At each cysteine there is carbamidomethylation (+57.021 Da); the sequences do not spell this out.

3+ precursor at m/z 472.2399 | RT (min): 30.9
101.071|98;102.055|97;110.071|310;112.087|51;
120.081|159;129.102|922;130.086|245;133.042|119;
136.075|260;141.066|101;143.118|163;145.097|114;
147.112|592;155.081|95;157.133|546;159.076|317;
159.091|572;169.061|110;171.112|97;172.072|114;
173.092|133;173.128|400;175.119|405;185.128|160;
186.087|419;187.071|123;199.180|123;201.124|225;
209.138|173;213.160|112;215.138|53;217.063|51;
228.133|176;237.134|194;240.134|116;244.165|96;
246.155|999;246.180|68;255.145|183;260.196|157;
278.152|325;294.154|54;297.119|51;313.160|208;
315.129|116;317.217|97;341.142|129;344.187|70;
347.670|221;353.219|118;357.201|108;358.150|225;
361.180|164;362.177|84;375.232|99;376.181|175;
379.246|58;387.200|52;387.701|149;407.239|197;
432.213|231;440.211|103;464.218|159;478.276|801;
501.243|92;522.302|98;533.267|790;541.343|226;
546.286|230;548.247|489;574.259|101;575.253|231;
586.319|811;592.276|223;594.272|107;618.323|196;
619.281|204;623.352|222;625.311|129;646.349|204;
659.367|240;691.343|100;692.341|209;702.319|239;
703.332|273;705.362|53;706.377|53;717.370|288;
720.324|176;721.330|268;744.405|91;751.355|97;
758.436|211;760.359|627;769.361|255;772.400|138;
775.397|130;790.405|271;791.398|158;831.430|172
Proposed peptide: HVGIAM[Oxidation]SGLTADAR (prob. 0.99)
Modified residues: oxidation on M6 | Monoisotopic mass: 1413.7034 Da | Matched intensity: 28% | Backbone bonds with an ion: 11 of 13 | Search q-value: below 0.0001 | Protein match: Proteasome subunit alpha type (100118637, A0A7M7GCB5) | Residues: 69-82 | Precursor neutral mass: 1413.698 Da | Order taken from the database: H1-V2, S7-G8
Explained peaks: 110.071 -> Imm-H | 112.087 -> Imm-R-NH3 | 175.119 -> y1 | 209.138 -> a2 | 237.134 -> b2 | 246.155 -> y2 | 294.154 -> b3 | 313.160 -> b6++ | 347.670 -> b7-H2O++ | 361.180 -> y3 | 376.181 -> b8-H2O++ | 379.246 -> a4 | 407.239 -> b4 | 432.213 -> y4 | 478.276 -> b5 | 533.267 -> y5 | 625.311 -> b6 | 646.349 -> y6 | 705.362 -> b8-CH4SO | 751.355 -> b8-H2O | 769.361 -> b8 | 772.400 -> y8-H2O | 790.405 -> y8
Further peaks fit a co-eluting peptide: RFEDATVQADMK (3+, m/z 470.89): 147.112 -> y1 | 278.152 -> y2 | 464.218 -> y4 | 548.247 -> b4 | 592.276 -> y5 | 619.281 -> b5 | 691.343 -> y6 | 720.324 -> b6

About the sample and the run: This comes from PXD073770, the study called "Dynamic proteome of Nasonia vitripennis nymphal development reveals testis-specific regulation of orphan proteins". Organism of origin: Nasonia vitripennis. The peptides come from proteins digested with trypsin. The experiment used Q Exactive HF as its mass spectrometer.